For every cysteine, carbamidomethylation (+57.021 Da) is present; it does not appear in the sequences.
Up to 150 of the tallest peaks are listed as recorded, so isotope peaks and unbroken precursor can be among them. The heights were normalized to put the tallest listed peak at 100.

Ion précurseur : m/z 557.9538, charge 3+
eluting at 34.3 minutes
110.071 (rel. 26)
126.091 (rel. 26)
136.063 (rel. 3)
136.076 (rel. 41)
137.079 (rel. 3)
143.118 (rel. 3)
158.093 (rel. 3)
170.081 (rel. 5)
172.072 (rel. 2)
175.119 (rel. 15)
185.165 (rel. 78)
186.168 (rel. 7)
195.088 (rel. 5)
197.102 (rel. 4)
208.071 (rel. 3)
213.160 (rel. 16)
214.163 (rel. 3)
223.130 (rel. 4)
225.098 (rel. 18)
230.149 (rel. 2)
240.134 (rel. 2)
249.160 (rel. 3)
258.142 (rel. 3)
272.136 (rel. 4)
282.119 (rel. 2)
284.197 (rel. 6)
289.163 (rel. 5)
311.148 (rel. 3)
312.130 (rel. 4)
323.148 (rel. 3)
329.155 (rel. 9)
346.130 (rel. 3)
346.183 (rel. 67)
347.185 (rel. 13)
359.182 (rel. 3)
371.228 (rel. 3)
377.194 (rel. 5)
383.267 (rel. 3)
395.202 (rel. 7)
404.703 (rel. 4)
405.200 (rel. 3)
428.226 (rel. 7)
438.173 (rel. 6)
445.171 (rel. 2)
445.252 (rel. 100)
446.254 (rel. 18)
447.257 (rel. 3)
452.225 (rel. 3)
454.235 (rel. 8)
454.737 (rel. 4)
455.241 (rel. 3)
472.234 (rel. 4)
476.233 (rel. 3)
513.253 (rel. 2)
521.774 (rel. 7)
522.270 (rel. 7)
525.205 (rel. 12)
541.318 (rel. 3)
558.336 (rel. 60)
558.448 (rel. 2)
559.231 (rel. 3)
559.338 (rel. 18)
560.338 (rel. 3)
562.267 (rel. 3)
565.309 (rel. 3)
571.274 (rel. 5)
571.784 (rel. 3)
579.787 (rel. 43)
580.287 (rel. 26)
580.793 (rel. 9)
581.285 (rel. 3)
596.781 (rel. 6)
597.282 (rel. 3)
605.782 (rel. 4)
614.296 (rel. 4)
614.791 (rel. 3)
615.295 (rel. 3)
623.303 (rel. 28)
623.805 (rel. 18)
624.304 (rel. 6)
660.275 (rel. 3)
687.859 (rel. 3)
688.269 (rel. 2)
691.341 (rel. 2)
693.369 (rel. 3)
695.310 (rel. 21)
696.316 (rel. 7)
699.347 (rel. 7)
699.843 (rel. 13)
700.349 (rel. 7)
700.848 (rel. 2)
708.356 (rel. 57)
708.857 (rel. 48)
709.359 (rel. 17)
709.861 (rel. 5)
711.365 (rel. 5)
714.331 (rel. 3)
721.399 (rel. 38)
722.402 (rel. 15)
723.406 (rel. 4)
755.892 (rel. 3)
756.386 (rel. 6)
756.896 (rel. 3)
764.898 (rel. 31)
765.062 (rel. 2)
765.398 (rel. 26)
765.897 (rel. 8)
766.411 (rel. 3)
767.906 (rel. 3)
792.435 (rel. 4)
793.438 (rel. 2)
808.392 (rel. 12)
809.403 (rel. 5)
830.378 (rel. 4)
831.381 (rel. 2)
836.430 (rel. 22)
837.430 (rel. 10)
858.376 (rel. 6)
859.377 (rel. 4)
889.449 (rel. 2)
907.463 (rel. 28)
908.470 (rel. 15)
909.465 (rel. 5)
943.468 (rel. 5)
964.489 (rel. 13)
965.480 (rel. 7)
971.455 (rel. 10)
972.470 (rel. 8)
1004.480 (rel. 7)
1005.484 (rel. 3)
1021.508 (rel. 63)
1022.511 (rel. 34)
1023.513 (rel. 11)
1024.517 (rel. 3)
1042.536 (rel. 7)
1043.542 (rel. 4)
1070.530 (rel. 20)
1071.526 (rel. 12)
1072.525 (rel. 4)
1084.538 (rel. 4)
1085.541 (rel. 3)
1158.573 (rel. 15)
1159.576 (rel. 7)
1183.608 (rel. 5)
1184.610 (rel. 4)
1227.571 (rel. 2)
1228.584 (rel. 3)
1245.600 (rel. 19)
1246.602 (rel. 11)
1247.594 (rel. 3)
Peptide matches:
  VLK[+86.0004]SHGQDYLVGNR [0.99]
Modifications: malonylation on K3
Chemical formula: C72H114N22O24
Precursor error: +1.2 ppm
Matched intensity: 54%
Cleavages seen: 11 of 13
Residues whose order the peaks leave open: V1-L2, Y9-L10
Marked peaks:
ion	m/z
y4	445.252
a2	185.165
y3	346.183
y9	1021.508
y10++	579.787
immonium Y	136.076
y6	721.399
y9 iso1	1022.511
y11++	623.303
y10++ iso1	580.287
immonium H	110.071
b7	836.430
y11	1245.600
y11++ iso1	623.805
y4 iso1	446.254
internal SH	225.098
b2	213.160
y1	175.119
y10	1158.573
y6 iso1	722.402
y8	964.489
y3 iso1	347.185
y9 iso2	1023.513
y11 iso1	1246.602
b7 iso1	837.430
y10++ iso2	580.793
y3-NH3	329.155
a2 iso1	186.168
y9-NH3	1004.480
y4-NH3	428.226
y10 iso1	1159.576
internal HGQD	438.173
y11++ iso2	624.304
internal HG	195.088
y2	289.163
y10-NH3++	571.274
y2-NH3	272.136
y6 iso2	723.406
y4++	223.130
internal SH-CO	197.102
y11 iso2	1247.594
y9 iso3	1024.517
y4 iso2	447.257
y9-NH3 iso1	1005.484
b2 iso1	214.163
y1-NH3	158.093
b8++	476.233
immonium Y iso1	137.079
internal HGQ	323.148
y11-NH3	1228.584
b6-NH3	691.341
internal SHG	282.119
internal GN	172.072

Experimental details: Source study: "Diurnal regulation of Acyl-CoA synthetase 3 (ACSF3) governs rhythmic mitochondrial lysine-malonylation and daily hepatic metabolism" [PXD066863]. The sample was taken from Mus musculus. Sample details: material: liver; genotype: Acsf3 knockdown (sh-Acsf3); time: 21 hour; extract: anti-malonyl-lysine antibody enrichment; spike-in: heavy SILAC liver reference mix. Proteins were digested with trypsin. Instrument: Orbitrap Exploris 480; fragmentation: HCD.